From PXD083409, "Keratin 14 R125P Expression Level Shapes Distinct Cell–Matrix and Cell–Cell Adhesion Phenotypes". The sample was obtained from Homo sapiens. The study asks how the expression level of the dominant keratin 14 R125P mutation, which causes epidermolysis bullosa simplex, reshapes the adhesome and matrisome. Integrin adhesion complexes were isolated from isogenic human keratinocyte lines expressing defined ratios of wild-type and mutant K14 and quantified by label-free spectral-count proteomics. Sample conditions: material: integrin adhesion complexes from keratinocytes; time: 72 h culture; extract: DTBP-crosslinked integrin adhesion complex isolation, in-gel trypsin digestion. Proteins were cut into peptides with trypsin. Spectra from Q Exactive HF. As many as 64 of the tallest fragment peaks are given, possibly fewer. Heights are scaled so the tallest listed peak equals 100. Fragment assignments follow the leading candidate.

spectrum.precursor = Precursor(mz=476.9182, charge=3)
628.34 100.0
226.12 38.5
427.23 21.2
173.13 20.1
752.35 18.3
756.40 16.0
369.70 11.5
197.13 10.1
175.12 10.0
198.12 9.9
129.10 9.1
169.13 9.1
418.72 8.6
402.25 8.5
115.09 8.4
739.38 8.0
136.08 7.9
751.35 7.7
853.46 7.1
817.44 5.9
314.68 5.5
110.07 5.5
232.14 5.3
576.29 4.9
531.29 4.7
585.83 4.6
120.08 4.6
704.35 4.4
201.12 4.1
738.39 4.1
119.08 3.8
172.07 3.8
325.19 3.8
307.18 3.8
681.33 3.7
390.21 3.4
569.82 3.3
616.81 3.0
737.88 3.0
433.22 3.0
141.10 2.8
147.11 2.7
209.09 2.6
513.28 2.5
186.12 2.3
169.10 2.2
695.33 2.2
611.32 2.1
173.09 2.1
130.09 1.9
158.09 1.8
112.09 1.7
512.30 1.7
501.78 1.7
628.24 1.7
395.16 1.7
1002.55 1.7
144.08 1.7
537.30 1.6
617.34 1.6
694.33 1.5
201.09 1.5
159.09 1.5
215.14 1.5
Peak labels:
y1 +R	175.12
y3 +SQ	390.21
y4 +W	576.29
y5 +Q	704.35
y6 +L	817.44
y7 +K[Carbamidomethyl]	1002.55
y7^2+	501.78
y8^2+ +A	537.30
y9^2+ +P	585.83
b2 +NG	172.07
b8	853.46
b8^2+	427.23
y1-NH3	158.09
b8-NH3^2+	418.72
a2	144.08
immonium R-NH3	112.09
immonium W	159.09
Candidates:
1) NGSPAK[Carbamidomethyl]LQWSQR: good, 90%
PTMs: carbamidomethylation on K6 | Chemical formula: C61H97N21O19 | Calculated mass: 1427.7270 Da | Precursor mass error: +4.1 ppm | Explained intensity: 18% | Backbone bonds with an ion: 9 of 11 | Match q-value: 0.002 | Protein match: Laminin subunit gamma-2 (LAMC2, Q13753) | Organism: Homo sapiens | Order not fixed by the main ion series: N1-G2, S10-Q11